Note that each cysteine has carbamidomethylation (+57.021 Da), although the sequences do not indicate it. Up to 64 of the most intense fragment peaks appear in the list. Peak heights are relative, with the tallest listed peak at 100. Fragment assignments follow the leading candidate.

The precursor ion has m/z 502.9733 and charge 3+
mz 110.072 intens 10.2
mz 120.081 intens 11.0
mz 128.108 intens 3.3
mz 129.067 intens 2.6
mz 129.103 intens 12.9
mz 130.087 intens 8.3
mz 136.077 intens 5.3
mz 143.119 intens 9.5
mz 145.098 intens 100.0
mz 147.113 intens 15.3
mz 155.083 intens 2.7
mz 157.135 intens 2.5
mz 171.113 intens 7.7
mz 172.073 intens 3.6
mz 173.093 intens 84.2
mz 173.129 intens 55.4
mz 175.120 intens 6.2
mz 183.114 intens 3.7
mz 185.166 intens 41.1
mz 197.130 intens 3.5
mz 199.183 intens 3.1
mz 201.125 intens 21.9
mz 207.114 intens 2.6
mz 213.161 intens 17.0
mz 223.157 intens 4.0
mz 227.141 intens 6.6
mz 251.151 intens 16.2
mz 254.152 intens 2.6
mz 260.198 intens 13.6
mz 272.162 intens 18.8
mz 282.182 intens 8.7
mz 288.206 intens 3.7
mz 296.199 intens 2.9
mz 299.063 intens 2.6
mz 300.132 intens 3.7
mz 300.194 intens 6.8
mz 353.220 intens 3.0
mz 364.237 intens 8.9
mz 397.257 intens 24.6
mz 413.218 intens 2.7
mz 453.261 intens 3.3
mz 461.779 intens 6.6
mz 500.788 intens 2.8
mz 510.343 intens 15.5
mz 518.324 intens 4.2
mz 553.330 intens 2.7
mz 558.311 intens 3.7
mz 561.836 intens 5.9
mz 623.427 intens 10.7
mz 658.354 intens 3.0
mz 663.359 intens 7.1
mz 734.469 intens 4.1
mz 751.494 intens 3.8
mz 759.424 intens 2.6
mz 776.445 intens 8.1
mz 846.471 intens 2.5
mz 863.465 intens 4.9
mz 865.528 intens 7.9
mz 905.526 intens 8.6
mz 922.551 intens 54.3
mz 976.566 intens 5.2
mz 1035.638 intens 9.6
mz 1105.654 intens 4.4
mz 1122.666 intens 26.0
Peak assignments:
y1 +K	147.113
y2 +L	260.198
y3 +H	397.257
y4 +L	510.343
y5 +L	623.427
y7 +NQ	865.528
y8 +G	922.551
y8++	461.779
y9 +I	1035.638
y9++	518.324
y10 +S	1122.666
y10++	561.836
b2 +TA	173.093
b3 +V	272.162
y1-H2O	129.103
y1-NH3	130.087
y8-NH3	905.526
y8-NH3++	453.261
y10-NH3++	553.330
b2-H2O	155.083
b3-H2O	254.152
a2	145.098
internal AV-CO	143.119
internal AV	171.113
internal GN	172.073
internal IS-CO	173.129
internal IS-H2O	183.114
internal VI-CO	185.166
internal IS	201.125
internal VI	213.161
internal LH-CO	223.157
internal LH	251.151
internal VIS-H2O	282.182
internal GNQ	300.132
internal VIS	300.194
internal LLH	364.237
internal IGNQ	413.218
H immonium	110.072
Putative peptide: TAVISIGNQLLHLK - 99%
Formula: C68H119N19O19
Theoretical neutral mass: 1505.8930 Da
Mass error: +3.4 ppm
Source protein: Nesprin-2 (SYNE2, Q8WXH0)
Taxon: Homo sapiens
Observed mass: 1505.898 Da

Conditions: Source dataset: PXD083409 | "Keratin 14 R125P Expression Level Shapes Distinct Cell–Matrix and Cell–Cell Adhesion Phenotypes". The sample was sourced from Homo sapiens. Conditions of this sample: material: integrin adhesion complexes from keratinocytes; time: 72 h culture; extract: DTBP-crosslinked integrin adhesion complex isolation, in-gel trypsin digestion. enzyme=trypsin. Source instrument: Q Exactive HF.